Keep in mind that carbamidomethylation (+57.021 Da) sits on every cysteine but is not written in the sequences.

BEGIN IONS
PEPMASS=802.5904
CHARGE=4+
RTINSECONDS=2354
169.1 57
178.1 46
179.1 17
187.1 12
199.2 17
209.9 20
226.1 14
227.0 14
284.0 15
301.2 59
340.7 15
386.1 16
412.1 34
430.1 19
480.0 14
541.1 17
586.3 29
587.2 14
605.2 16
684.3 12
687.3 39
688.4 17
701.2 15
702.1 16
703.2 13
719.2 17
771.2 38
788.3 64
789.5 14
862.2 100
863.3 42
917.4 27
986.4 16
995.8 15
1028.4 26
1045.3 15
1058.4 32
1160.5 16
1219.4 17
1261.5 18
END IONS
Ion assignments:
ion	m/z
a2	169.1
y2-H2O	226.1
y3-NH3	284.0
y3	301.2
y4	430.1
y6	586.3
y6 iso1	587.2
b6-H2O	684.3
y7	687.3
y7 iso1	688.4
b6	702.1
y8	788.3
y8 iso1	789.5
b7	862.2
b7 iso1	863.3
y9	917.4
y19-H2O²⁺	986.4
y19²⁺	995.8
y10-NH3	1028.4
y10	1045.3
b9	1058.4
y11	1160.5
y12	1261.5
Sequence: VPTDECCPVCPEGQESTTDQETTGVEGPK
Estimated probability: 99%
Elemental formula: C128H203N35O55S3
Calculated mass: 3206.3326 Da
Precursor mass error: -0.0 ppm
Intensity explained: 67%
Measured neutral mass: 3206.332 Da

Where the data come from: The proteins underwent trypsin digestion. Spectra were acquired by HCD fragmentation. Fragments were measured at unit resolution, so match them within 0.5 m/z.